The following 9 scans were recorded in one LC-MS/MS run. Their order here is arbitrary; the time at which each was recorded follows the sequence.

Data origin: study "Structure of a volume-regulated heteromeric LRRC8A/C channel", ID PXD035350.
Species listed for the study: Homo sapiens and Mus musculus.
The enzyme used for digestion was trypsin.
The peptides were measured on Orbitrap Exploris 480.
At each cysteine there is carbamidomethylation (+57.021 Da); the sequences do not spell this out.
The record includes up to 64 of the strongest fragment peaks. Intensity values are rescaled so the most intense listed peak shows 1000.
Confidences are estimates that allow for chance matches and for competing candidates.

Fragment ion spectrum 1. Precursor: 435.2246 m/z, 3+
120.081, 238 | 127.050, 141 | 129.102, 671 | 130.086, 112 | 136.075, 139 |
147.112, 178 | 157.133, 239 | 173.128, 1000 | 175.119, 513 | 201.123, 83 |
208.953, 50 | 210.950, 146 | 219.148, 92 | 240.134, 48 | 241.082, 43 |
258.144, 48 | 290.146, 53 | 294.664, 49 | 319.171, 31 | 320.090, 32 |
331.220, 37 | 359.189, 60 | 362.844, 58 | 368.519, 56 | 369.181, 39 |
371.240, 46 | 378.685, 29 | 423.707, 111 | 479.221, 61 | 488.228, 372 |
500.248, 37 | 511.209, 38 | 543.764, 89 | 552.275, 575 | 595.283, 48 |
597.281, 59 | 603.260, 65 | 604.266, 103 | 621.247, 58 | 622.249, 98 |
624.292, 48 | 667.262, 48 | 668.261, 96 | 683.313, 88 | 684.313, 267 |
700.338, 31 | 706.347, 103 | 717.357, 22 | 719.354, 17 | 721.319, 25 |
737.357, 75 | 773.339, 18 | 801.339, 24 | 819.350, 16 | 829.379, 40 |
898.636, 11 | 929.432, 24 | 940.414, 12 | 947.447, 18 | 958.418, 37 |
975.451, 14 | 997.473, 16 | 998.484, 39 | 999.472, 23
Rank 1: SLKEEEQERR
Confidence in the match: firm, 99%
Peak annotations: 173.13 (a2), 175.12 (y1), 201.12 (b2), 240.13 (int(KE-H2O)), 258.14 (int(KE)), 294.66 (y4++), 331.22 (y2), 359.19 (y5++), 368.52 (y8+++), 423.71 (y6++), 479.22 (y7-H2O++), 488.23 (y7++), 543.76 (y8-NH3++), 552.28 (y8++), 700.34 (y5-NH3), 717.36 (y5), 829.38 (y6-NH3), 958.42 (y7-NH3), 975.45 (y7)
Retention time: 25.0 min

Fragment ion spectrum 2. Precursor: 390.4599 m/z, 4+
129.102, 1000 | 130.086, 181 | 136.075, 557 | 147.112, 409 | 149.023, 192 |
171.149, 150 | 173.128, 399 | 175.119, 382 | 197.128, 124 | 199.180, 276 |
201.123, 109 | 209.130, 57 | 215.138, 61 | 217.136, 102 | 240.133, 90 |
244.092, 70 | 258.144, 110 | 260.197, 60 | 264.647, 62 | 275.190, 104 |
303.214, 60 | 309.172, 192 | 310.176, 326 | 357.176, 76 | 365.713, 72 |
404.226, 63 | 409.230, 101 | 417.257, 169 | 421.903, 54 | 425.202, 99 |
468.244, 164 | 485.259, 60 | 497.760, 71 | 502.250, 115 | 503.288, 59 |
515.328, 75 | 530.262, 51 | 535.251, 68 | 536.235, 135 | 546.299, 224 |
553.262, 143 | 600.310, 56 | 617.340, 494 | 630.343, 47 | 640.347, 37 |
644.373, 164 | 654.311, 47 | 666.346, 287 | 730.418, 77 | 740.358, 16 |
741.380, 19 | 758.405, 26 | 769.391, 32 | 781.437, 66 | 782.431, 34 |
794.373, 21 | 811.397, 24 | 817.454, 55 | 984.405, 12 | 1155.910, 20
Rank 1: QLKDEGASLAENKR
Confidence in the match: firm, 99%
Peak annotations: 175.12 (y1), 209.13 (y3++), 264.65 (y4-H2O++), 303.21 (y2), 309.17 (y5++), 365.71 (y6++), 409.23 (y7++), 417.26 (y3), 468.24 (b4-NH3), 546.30 (y4), 600.31 (y5-NH3), 617.34 (y5), 654.31 (b6-NH3), 730.42 (y6), 811.40 (b8-H2O), 817.45 (y7)
Retention time: 34.3 min

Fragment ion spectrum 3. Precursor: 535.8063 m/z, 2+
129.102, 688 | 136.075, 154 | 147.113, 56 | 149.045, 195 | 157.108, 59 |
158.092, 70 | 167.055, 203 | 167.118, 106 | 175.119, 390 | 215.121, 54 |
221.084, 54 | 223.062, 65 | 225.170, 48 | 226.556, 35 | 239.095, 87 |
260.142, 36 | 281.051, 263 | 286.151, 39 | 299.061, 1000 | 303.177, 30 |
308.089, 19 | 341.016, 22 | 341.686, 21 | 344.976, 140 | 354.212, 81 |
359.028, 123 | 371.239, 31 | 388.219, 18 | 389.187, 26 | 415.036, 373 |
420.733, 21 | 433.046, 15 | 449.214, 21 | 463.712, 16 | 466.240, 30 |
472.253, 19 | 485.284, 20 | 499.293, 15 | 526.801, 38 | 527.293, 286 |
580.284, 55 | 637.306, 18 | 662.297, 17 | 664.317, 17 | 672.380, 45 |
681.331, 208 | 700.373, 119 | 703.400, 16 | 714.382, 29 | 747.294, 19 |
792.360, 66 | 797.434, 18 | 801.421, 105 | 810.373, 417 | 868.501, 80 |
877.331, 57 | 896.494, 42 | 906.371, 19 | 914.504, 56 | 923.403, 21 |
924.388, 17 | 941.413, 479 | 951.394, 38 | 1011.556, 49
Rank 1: RISQSQPVR
Confidence in the match: firm, 99%
Peak annotations: 157.11 (y1-H2O), 158.09 (y1-NH3), 175.12 (y1), 341.69 (b6-H2O++), 354.21 (y3-NH3), 371.24 (y3), 485.28 (b4), 499.29 (y4), 526.80 (precursor-H2O++), 527.29 (precursor-NH3++), 672.38 (a6), 700.37 (b6), 714.38 (y6), 797.43 (b7), 801.42 (y7), 868.50 (a8), 896.49 (b8), 914.50 (y8)
Another precursor seems to contribute: KMETNYQR (2+, m/z 535.26): 260.14 (b2), 303.18 (y2), 389.19 (b3), 466.24 (y3), 580.28 (y4), 681.33 (y5), 810.37 (y6), 941.41 (y7)
Retention time: 21.3 min

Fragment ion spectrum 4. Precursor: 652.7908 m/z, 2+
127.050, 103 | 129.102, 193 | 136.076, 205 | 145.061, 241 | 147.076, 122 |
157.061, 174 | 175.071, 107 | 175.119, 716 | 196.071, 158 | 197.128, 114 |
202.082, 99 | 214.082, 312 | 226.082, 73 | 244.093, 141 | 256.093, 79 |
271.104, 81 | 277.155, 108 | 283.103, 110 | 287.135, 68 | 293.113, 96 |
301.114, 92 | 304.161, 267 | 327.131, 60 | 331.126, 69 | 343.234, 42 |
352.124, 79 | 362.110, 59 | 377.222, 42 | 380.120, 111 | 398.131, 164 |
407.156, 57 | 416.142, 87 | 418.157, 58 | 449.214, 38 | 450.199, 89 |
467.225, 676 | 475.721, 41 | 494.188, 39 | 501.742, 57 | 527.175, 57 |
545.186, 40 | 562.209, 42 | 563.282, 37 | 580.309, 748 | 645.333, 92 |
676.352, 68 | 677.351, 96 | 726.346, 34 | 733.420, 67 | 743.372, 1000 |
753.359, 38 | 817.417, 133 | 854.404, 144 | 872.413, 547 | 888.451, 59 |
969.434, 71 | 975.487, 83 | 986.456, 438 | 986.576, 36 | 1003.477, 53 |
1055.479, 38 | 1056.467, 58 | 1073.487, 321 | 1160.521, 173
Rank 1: GSSSNEYLYER
Confidence in the match: firm, 99%
Peak annotations: 127.05 (b2-H2O), 136.08 (immonium Y), 145.06 (b2), 147.08 (int(SS-CO)), 157.06 (int(SS-H2O)), 175.07 (int(SS)), 175.12 (y1), 202.08 (int(SN)), 214.08 (b3-H2O), 226.08 (int(NE-H2O)), 244.09 (int(NE)), 277.16 (int(YL)), 287.14 (y2-NH3), 293.11 (int(EY)), 301.11 (b4-H2O), 304.16 (y2), 331.13 (int(SNE)), 407.16 (int(NEY)), 416.14 (b5-NH3), 418.16 (int(SSNE)), 449.21 (y3-H2O), 450.20 (y3-NH3), 467.23 (y3), 494.19 (int(SNEY)), 545.19 (b6-NH3), 562.21 (b6), 563.28 (y4-NH3), 580.31 (y4), 726.35 (y5-NH3), 743.37 (y5), 854.40 (y6-H2O), 872.41 (y6), 969.43 (y7-NH3), 986.46 (y7), 1055.48 (y8-H2O), 1056.47 (y8-NH3), 1073.49 (y8), 1160.52 (y9)
Retention time: 45.2 min

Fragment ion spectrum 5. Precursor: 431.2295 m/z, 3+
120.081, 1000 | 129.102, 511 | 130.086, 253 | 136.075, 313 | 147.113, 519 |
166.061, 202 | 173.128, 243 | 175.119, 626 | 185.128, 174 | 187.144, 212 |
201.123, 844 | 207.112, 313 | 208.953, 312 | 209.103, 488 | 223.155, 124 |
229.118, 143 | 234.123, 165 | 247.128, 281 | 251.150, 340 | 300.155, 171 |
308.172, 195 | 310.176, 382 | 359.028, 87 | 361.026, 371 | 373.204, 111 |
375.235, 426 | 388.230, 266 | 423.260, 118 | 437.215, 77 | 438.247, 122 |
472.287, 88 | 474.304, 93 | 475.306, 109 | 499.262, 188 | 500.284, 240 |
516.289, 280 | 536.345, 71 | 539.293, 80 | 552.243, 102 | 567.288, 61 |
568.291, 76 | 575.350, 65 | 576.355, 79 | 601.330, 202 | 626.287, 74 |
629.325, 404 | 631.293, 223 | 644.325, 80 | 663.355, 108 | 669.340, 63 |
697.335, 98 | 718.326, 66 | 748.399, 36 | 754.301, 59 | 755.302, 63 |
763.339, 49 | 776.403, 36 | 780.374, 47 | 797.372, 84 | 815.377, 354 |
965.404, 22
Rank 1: RLTEEFQNVR
Confidence in the match: firm, 99%
Peak annotations: 120.08 (immonium F), 175.12 (y1), 388.23 (y3), 472.29 (a4), 499.26 (y4-NH3), 500.28 (b4), 516.29 (y4), 568.29 (y9++), 601.33 (a5), 629.33 (b5), 663.36 (y5)
Another precursor seems to contribute: AHVEDSDLIYK (3+, m/z 430.55): 147.11 (y1), 209.10 (b2), 308.17 (b3), 310.18 (y2), 423.26 (y3), 437.22 (b4), 536.35 (y4), 552.24 (b5), 754.30 (b7)
Retention time: 50.0 min

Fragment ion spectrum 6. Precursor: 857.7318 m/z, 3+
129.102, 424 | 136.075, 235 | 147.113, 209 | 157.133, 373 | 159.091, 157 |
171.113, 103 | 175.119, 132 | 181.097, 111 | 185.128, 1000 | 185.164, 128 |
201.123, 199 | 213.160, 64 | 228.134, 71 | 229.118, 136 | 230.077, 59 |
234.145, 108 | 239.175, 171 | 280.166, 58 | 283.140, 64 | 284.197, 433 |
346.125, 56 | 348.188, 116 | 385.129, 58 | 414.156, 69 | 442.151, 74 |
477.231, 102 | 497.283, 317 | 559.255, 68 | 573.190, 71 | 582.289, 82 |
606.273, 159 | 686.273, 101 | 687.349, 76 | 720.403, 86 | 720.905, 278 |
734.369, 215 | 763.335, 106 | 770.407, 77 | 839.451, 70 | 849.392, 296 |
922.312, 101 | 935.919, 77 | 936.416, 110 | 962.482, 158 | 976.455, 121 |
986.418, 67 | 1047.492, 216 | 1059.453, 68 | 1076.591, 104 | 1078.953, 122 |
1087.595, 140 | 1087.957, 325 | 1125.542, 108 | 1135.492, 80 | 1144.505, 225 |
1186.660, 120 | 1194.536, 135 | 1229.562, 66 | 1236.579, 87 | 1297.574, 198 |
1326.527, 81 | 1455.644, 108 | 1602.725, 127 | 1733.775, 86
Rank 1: LAVLGSCHMFSDQYLDKEENSK
Confidence in the match: firm, 99%
Peak annotations: 129.10 (y1-H2O), 136.08 (immonium Y), 147.11 (y1), 157.13 (a2), 171.11 (int(AV)), 185.13 (b2), 185.16 (int(VL-CO)), 201.12 (int(LD-CO)), 213.16 (int(VL)), 229.12 (int(LD)), 234.15 (y2), 284.20 (b3), 348.19 (y3), 385.13 (int(SCH)), 442.15 (int(GSCH)), 477.23 (y4), 606.27 (y5), 734.37 (y6), 763.34 (y19+++), 849.39 (y7), 935.92 (y15++), 936.42 (y15++ 13C), 962.48 (y8), 1059.45 (y17++), 1078.95 (y18-H2O++), 1087.96 (y18++), 1125.54 (y9), 1135.49 (y19-H2O++), 1144.51 (y19++), 1229.56 (y21++), 1236.58 (y10-NH3), 1455.64 (y12), 1602.73 (y13), 1733.78 (y14)
Retention time: 84.9 min

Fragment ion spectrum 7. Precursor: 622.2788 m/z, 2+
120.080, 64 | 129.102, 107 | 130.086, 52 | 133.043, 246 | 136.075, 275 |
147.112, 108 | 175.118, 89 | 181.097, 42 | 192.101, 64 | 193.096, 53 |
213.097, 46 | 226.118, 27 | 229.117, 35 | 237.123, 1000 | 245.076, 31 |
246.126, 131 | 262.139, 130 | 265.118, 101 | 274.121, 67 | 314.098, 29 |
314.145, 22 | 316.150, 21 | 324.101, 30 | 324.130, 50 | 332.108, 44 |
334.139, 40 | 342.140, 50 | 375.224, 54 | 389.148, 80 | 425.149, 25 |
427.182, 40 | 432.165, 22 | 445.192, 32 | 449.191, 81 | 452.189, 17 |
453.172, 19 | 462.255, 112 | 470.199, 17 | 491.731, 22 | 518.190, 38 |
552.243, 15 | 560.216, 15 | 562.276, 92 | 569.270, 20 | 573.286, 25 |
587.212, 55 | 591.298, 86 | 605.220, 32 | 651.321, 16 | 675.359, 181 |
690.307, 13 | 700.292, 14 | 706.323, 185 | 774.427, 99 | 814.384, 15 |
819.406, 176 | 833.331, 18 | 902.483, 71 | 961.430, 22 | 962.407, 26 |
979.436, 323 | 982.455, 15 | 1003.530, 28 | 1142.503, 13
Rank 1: TYCLDESIDK
Confidence in the match: firm, 99%
Peak annotations: 129.10 (y1-H2O), 130.09 (y1-NH3), 133.04 (immonium C(cam)), 136.08 (immonium Y), 147.11 (y1), 229.12 (int(LD)), 237.12 (a2), 245.08 (int(DE)), 246.13 (int(CL-CO)), 262.14 (y2), 265.12 (b2), 274.12 (int(CL)), 314.10 (int(DES-H2O)), 316.15 (int(SID)), 324.10 (int(YC)), 332.11 (int(DES)), 375.22 (y3), 389.15 (int(CLD)), 425.15 (b3), 445.19 (int(LDES)), 462.26 (y4), 518.19 (int(CLDE)), 573.29 (y5-H2O), 591.30 (y5), 706.32 (y6), 819.41 (y7), 961.43 (y8-H2O), 962.41 (y8-NH3), 979.44 (y8), 1142.50 (y9)
Retention time: 56.1 min

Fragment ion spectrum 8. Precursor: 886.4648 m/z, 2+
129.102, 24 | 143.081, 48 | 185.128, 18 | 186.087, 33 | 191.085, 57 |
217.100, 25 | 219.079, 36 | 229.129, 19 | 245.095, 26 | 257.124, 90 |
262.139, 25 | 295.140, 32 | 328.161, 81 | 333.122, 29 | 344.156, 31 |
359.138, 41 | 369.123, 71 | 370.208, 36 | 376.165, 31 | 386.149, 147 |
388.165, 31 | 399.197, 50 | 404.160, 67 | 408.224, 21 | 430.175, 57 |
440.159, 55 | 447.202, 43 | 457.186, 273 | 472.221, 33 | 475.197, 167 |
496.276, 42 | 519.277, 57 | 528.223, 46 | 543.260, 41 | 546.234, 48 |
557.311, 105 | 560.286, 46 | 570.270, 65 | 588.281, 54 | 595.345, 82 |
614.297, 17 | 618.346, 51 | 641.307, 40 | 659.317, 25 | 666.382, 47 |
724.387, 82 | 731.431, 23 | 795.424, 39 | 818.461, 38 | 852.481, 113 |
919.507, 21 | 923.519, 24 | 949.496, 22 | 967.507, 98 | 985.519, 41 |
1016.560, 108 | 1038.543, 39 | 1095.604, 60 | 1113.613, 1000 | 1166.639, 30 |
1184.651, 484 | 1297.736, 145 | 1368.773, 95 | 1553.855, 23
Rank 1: SMGGAAIAPPTSLVEKDK
Confidence in the match: firm, 99%
Peak annotations: 129.10 (y1-H2O), 143.08 (int(AA)), 185.13 (int(AI)), 186.09 (int(GGA)), 191.09 (a2), 219.08 (b2), 257.12 (int(GGAA)), 262.14 (y2), 333.12 (b4), 376.17 (a5), 386.15 (b5-H2O), 404.16 (b5), 447.20 (a6), 457.19 (b6-H2O), 475.20 (b6), 496.28 (int(PPTSL)), 519.28 (y4), 557.31 (y10++), 560.29 (a7), 570.27 (b7-H2O), 588.28 (b7), 595.35 (int(PPTSLV)), 618.35 (y5), 641.31 (b8-H2O), 659.32 (b8), 731.43 (y6), 818.46 (y7), 919.51 (y8), 1016.56 (y9), 1095.60 (y10-H2O), 1113.61 (y10), 1166.64 (y11-H2O), 1184.65 (y11), 1297.74 (y12), 1368.77 (y13), 1553.86 (y16)
Retention time: 70.4 min

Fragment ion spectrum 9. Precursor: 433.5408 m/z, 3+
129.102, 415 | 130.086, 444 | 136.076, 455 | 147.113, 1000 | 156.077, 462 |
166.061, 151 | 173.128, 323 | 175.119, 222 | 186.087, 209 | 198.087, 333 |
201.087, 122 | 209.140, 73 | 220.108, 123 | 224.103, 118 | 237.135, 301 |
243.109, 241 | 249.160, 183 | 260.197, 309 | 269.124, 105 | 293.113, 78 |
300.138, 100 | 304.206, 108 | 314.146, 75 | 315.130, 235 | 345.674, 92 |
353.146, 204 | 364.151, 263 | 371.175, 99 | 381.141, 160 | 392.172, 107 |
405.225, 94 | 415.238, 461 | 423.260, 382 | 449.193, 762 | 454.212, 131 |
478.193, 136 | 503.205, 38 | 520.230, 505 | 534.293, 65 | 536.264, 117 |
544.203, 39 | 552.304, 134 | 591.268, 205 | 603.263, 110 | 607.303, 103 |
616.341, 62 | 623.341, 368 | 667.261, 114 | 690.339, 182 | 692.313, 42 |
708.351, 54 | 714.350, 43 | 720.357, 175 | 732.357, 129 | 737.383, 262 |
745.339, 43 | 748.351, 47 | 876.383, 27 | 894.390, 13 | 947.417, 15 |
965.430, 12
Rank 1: VHPAMATAAGGCR
Confidence in the match: firm, 99%
Peak annotations: 175.12 (y1), 186.09 (int(AGG)), 209.14 (a2), 237.14 (b2), 300.14 (int(PAM)), 345.67 (b7-H2O++), 371.18 (int(PAMA)), 392.17 (y3), 405.23 (b4), 449.19 (y4), 503.21 (y5-NH3), 520.23 (y5), 536.26 (b5), 591.27 (y6), 607.30 (b6), 690.34 (b7-H2O), 692.31 (y7), 708.35 (b7), 745.34 (y8-H2O), 876.38 (y9-H2O), 894.39 (y9), 947.42 (y10-H2O), 965.43 (y10)
Retention time: 29.4 min